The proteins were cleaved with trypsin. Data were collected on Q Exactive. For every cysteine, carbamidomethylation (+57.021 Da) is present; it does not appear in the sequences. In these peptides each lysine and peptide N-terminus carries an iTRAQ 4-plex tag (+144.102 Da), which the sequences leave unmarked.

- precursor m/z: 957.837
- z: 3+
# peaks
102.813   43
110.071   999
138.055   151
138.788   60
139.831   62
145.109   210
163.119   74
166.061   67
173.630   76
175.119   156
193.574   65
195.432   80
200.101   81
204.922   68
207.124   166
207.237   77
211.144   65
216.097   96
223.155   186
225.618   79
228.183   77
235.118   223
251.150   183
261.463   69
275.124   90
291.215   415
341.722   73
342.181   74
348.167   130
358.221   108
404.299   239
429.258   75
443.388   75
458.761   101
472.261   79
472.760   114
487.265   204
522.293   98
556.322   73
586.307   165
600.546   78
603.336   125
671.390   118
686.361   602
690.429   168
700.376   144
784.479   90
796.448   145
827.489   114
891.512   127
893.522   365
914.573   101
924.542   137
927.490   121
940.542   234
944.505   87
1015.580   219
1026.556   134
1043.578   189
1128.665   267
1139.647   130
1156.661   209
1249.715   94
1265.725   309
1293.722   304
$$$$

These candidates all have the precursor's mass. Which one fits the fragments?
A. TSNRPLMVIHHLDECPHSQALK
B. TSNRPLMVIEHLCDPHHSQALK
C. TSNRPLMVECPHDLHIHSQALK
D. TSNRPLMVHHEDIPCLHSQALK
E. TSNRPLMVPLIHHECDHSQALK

A
Ion matches (b and y): 13 for A, 11 for B, 10 for C, 10 for D and 10 for E.

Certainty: 0.99
Ions assigned: 110.071 = H immonium | 145.109 = intact tag | 200.101 = QA internal | 207.124 = PH-CO internal | 211.144 = PL internal | 216.097 = SQ internal | 223.155 = IH-CO internal | 235.118 = PH internal | 251.150 = IH internal | 275.124 = HH internal | 291.215 = y1+ | 342.181 = b5-NH3++ | 404.299 = y2+ | 472.760 = b7++ | 522.293 = b8++ | 586.307 = b4-NH3+ | 603.336 = b4+ | 690.429 = y5+ | 700.376 = b5+ | 796.448 = b6-NH3+ | 827.489 = y6+ | 924.542 = y7+ | 927.490 = b7-NH3+ | 944.505 = b7+ | 1015.580 = a8+ | 1026.556 = b8-NH3+ | 1043.578 = b8+ | 1128.665 = a9+ | 1139.647 = b9-NH3+ | 1156.661 = b9+ | 1265.725 = a10+ | 1293.722 = b10+